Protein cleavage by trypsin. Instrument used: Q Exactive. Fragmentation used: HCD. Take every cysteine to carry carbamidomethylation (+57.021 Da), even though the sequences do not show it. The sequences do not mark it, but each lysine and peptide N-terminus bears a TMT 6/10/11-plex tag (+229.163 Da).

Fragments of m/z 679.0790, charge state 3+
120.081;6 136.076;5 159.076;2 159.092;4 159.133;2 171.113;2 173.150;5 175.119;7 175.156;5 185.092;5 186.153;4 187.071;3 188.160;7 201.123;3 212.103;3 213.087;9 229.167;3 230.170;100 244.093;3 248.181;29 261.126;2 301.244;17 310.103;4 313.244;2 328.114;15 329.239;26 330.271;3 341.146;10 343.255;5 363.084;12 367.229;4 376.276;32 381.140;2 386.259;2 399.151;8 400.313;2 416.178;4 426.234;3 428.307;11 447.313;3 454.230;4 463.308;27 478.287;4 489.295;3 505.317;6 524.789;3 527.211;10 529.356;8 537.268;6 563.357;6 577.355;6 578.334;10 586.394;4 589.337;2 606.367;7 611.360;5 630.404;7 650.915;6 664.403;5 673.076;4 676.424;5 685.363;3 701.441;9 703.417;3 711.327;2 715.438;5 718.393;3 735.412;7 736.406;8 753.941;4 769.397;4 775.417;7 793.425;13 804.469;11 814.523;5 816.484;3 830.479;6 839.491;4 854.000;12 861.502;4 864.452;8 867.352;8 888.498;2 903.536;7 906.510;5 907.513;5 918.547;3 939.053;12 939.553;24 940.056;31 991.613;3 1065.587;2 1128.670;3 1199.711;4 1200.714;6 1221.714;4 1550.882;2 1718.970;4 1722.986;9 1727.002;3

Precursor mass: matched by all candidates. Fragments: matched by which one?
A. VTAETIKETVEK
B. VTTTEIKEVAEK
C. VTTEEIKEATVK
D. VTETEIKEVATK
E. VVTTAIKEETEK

E

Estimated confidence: 99%
Peak labels: 230.170 tag ion | 301.244 a1 | 329.239 b1 | 376.276 y1 | 400.313 a2 | 428.307 b2 | 505.317 y2 | 529.356 b3 | 586.394 b7^2+ | 589.337 y3-NH3 | 606.367 y3 | 611.360 y6^2+ | 630.404 b4 | 650.915 b8^2+ | 673.076 prec-H2O^3+ | 701.441 b5 | 703.417 y8^2+ | 715.438 b9^2+ | 735.412 y4 | 753.941 y9^2+ | 804.469 y10^2+ | 814.523 b6 | 830.479 b11^2+ | 854.000 y11^2+ | 864.452 y5 | 1221.714 y6